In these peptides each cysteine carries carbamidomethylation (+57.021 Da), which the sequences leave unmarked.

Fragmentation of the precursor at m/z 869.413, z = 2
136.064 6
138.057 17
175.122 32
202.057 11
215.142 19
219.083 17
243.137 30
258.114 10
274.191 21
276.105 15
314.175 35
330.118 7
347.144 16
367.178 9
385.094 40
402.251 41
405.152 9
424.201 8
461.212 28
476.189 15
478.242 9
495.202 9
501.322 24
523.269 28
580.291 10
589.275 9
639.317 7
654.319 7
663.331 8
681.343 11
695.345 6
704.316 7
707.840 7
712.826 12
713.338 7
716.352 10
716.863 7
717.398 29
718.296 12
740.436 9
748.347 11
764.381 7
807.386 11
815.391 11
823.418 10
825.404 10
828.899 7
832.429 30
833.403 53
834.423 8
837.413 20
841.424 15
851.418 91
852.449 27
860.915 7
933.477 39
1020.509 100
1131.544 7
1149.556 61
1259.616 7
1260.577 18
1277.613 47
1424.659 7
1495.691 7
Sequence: LEAM[Oxidation]QESTDSEVQVR, confident, 99%
Intensity explained: 61% | Bonds covered: 12 of 14 | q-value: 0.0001 | Source protein: DUF1797 domain-containing protein (CKN69_07990, A0A2R7ZZF7) | Organism: Carnobacterium divergens | Residues the ladder does not order: L1-E2, S10-E11
Annotated peaks: y1 at 175.122, a2 at 215.142, AM[Oxidation] internal at 219.083, b2 at 243.137, QE internal at 258.114, y2 at 274.191, M[Oxidation]Q internal at 276.105, b3 at 314.175, AM[Oxidation]Q internal at 347.144, y3 at 402.251, M[Oxidation]QE internal at 405.152, b4 at 461.212, EAM[Oxidation]Q internal at 476.189, y4 at 501.322, b5 at 589.275, y11²⁺ at 639.317, b6-CH4SO at 654.319, y12-NH3²⁺ at 704.316, y12²⁺ at 712.826, y13-CH4SO²⁺ at 716.352, y6 at 717.398, y13²⁺ at 748.347, y7 at 832.429, p-CH4SO²⁺ at 837.413, y8 at 933.477, y9 at 1020.509, y10-H2O at 1131.544, y10 at 1149.556, y11-H2O at 1259.616, y11-NH3 at 1260.577, y11 at 1277.613, y12 at 1424.659, y13 at 1495.691

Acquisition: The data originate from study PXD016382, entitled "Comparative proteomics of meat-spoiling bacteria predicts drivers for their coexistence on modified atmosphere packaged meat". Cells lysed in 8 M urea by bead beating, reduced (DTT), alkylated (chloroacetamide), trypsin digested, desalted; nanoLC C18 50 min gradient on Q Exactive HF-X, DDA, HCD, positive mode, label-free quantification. The sample: material: bacterial cells; medium: meat simulation medium; time: exponential growth phase. Digestion of the proteins employed trypsin. Tandem mass spectra were obtained on Q Exactive HF-X by means of HCD fragmentation.